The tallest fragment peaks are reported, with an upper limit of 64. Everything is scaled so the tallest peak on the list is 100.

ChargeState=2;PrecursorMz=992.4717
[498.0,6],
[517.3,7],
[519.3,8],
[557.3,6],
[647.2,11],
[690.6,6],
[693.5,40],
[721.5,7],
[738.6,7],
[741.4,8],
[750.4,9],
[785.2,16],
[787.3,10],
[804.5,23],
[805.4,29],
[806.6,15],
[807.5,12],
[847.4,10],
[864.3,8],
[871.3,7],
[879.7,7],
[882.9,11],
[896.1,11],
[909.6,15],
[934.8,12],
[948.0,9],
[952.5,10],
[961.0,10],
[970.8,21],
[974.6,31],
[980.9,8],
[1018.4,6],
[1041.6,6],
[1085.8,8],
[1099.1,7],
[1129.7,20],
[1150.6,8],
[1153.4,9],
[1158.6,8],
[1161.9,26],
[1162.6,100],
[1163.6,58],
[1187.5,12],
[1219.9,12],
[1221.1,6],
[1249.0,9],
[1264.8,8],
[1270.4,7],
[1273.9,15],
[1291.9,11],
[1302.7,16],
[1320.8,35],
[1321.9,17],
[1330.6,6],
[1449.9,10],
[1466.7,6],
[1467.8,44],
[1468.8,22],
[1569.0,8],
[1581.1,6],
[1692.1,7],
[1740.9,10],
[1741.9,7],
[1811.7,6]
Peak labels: 693.5: y6 | 807.5: y7 +N | 1162.6: y10 +PEE | 1320.8: y12 +GT | 1467.8: y13 +F | 517.3: b5 | 721.5: b7 +FG | 1302.7: y12-H2O | 804.5: b8-H2O | 805.4: b8-NH3 | 1740.9: b16-H2O | 806.6: b8-NH3 13C | 1163.6: y10 13C | 1321.9: y12 13C
Peptide call: MASNIFGTPEENPPSWAK(+8) (probable, 90%)
PTMs: a heavy SILAC label on K18 | Monoisotopic mass: 1982.9288 Da | Precursor error: +0.0 ppm | Bonds covered: 6 of 17 | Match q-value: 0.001 | Protein's organism: Mus musculus | Observed mass: 1982.929 Da | Residues whose order the peaks leave open: M1-I5, P9-E11, P13-K18

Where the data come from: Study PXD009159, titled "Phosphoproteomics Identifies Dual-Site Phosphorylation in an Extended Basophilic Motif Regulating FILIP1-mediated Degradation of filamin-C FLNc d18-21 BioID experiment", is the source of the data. The biological source of the sample is Mus musculus. The study asks which proteins lie close to the filamin-C (FLNc) Ig-like domains 18-21, including its unique insert, in contracting mouse myotubes, using quantitative BioID. SILAC-labelled C2 myotubes expressing BirA* alone, BirA*-FLNc d18-21 with biotin, or BirA*-FLNc d18-21 without biotin were mixed 1:1:1 before streptavidin pull-down. The sample: strain: C2; material: myotubes; treatment: electrical pulse stimulation 4 h; time: differentiation day 4; extract: streptavidin pull-down of biotinylated proteins; mixed conditions: BirA* control, BirA*-FLNc d18-21 with biotin, BirA*-FLNc d18-21 without biotin. Digestion enzyme: trypsin. Acquisition was done on LTQ Orbitrap Elite. Low-resolution MS/MS; allow 0.5 m/z on fragment masses.